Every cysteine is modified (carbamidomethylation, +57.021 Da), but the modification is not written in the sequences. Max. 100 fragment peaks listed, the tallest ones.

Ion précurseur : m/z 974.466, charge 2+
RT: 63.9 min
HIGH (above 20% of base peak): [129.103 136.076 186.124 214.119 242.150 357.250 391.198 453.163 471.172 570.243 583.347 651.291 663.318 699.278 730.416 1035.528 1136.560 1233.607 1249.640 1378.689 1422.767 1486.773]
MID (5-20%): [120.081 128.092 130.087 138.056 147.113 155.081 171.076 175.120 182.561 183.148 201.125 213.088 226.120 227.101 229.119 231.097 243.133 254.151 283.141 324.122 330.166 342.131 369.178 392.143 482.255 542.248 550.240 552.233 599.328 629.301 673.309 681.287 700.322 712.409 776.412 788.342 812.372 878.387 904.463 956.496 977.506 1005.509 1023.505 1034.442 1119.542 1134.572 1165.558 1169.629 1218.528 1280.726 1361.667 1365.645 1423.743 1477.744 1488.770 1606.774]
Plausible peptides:
* (-17.03)-QETEVELYNEFPEPIK [near certain]
Modified residues: cyclisation to pyroglutamate on the N-terminus | Elemental formula: C89H130N18O31 | Theoretical neutral mass: 1946.9149 Da | Bonds covered: 9 of 15 | Protein match: Ras-related protein Rab-7a (RAB7A, P51149) | Protein positions: 176-191 | Protein's organism: Homo sapiens | Observed mass: 1946.917 Da | Residues the ladder does not order: Q1-T3, Y8-E10, P12-E13, P14-I15
Fragment matches: imm. F = 120.08 | y1-18 = 129.10 | y1-17 = 130.09 | imm. Y = 136.08 | y1 = 147.11 | int(EV-28) = 201.13 | a2 = 213.09 | int(PE) = 227.10 | int(EV) = 229.12 | int(ET) = 231.10 | int(EL) = 243.13 | b3-18 = 324.12 | int(TEV) = 330.17 | b3 = 342.13 | y3 = 357.25 | int(LYN) = 391.20 | b4-18 = 453.16 | b4 = 471.17 | a5 = 542.25 | b5-18 = 552.23 | b5 = 570.24 | y5 = 583.35 | b6 = 699.28 | y6-18 = 712.41 | y6 = 730.42 | b7 = 812.37 | y9-17 = 1119.54 | y9 = 1136.56 | b10 = 1218.53 | y10 = 1249.64 | y11-17 = 1361.67 | y11 = 1378.69 | y12 = 1477.74 | y13 = 1606.77

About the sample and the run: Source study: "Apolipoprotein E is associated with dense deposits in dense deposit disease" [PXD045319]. organism=Homo sapiens. The study compares the glomerular proteome of two forms of C3 glomerulopathy, dense deposit disease and C3 glomerulonephritis, to explain why deposits appear dense only in dense deposit disease. Glomeruli were laser-microdissected from kidney biopsies of patient cases and controls and analysed by label-free LC-MS/MS. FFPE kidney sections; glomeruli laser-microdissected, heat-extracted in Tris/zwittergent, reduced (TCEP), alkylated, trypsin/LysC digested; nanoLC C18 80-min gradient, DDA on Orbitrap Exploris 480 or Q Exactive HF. Sample conditions: material: laser-microdissected glomeruli (FFPE kidney biopsy). The proteins underwent trypsin digestion.